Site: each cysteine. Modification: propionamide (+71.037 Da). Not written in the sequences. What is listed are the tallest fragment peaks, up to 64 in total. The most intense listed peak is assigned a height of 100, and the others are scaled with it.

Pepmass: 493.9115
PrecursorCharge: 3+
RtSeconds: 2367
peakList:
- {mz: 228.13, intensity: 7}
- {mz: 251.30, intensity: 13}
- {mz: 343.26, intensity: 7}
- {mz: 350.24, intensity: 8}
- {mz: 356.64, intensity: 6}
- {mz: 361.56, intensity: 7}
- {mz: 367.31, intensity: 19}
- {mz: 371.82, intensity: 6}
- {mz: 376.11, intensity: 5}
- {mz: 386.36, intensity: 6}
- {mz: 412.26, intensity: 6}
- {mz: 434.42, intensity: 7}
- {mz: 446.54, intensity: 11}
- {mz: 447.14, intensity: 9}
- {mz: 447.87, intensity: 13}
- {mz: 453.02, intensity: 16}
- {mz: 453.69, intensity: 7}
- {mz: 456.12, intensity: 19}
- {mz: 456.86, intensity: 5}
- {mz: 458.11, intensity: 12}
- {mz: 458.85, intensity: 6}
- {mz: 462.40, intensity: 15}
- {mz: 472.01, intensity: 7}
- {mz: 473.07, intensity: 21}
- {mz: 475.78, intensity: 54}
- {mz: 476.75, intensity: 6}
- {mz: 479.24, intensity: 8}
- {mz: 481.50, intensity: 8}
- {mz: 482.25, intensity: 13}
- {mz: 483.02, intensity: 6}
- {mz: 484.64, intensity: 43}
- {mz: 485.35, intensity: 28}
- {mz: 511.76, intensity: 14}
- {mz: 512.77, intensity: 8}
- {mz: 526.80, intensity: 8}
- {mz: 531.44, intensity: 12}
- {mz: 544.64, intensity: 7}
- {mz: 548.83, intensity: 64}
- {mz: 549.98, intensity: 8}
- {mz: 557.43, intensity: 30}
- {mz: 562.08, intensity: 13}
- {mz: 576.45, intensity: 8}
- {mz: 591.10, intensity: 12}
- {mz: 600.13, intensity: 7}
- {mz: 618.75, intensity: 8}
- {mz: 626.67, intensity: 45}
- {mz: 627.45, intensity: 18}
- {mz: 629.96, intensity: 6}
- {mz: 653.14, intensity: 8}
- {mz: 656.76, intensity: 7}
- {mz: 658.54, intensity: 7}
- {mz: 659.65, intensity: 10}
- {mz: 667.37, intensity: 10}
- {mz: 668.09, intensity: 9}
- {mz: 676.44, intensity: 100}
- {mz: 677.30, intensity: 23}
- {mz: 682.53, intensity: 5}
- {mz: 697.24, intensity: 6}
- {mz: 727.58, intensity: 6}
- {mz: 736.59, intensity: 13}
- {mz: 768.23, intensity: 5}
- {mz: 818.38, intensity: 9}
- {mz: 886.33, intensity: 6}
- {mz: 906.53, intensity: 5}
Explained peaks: y(12)++ at 676.44, y(11)++ at 626.67, b(10)++ at 557.43, y(3)+ at 367.31, b(4)+ at 462.40, y(4)+ at 482.25, b(12)++ or y(12)-H2O++ at 667.37, y(3)-NH3+ at 350.24, b(2)+ at 228.13
Likeliest peptide: KVAYLHDNGDYGK, 99%
Formula: C66H98N18O21; Theoretical neutral mass: 1478.7154 Da; Precursor error: -1.8 ppm; Bonds covered: 5 of 12; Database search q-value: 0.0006; Observed mass: 1478.713 Da; Residues the ladder does not order: A3-Y4, L5-G9, Y11-K13

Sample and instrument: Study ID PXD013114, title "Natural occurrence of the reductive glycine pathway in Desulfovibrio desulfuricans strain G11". The specimen is from Desulfovibrio falkowii. Cell pellets sonicated; 10 µg protein on C18 Empore stage-tip, DTT reduction, alkylation, on-tip trypsin digestion; nanoLC (Magic C18AQ) with LTQ-Orbitrap XL, label-free. Conditions of this sample: strain: G11 (DSM 7057); material: cells; medium: heterotrophic (acetate/H2/CO2/sulphate); time: late exponential phase. Proteins were cut into peptides with trypsin. The experiment used CID for fragmentation. Fragments were measured at unit resolution, so match them within 0.5 m/z.